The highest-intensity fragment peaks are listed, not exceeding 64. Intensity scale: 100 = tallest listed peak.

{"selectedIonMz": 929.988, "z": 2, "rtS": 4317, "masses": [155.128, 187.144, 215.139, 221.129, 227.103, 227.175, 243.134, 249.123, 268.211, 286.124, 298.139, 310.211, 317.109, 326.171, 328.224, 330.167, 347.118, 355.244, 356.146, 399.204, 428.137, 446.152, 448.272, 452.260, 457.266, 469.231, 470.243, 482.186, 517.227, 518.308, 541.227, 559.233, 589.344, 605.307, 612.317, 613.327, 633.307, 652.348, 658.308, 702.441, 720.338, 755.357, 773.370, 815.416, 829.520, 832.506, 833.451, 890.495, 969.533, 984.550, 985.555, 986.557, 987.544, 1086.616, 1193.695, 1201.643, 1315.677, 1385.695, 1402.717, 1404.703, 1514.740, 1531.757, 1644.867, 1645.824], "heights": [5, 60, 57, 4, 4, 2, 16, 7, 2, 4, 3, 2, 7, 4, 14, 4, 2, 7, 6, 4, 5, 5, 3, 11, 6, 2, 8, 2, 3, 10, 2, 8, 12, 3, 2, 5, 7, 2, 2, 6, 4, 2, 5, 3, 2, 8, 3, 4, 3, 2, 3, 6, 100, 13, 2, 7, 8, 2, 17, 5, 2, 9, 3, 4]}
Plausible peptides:
  TILESNDVPGMLAYSLK(+8.01): near certain
Mods: a heavy SILAC label on K17; Molecular formula: C76[13C]6H135N17[15N]2O27S; Calculated monoisotopic mass: 1857.9638 Da; Cleavages seen: 13 of 16; From protein: 26S proteasome non-ATPase regulatory subunit 1 (PSMD1, Q99460); Residues: 166-182; Protein's organism: Homo sapiens; Observed mass: 1857.961 Da; Stretches of unproven order: T1-I2, G10-L12
Annotated peaks:
155.128: y1
187.144: a2
215.139: b2
227.175: internal IL
243.134: internal LE
268.211: y2
286.124: internal PGM
310.211: b3-H2O
317.109: internal SND
328.224: b3
330.167: internal LES
355.244: y3
399.204: internal PGML
446.152: internal ESND
457.266: b4
470.243: internal PGMLA
518.308: y4
589.344: y5
633.307: internal PGMLAY
755.357: b7-H2O
773.370: b7
890.495: y8
969.533: y9-H2O
987.544: y9
1086.616: y10
1201.643: y11
1315.677: y12
1385.695: y13-NH3
1402.717: y13
1514.740: y14-NH3
1531.757: y14

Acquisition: The sample originates from Homo sapiens. Recorded for this sample: strain: HAP1; material: cells; dose: 5 µM; time: 4 hours; extract: diGly (ubiquitin remnant) peptide enrichment. Proteins were digested with trypsin. Setup: Q Exactive Plus, HCD.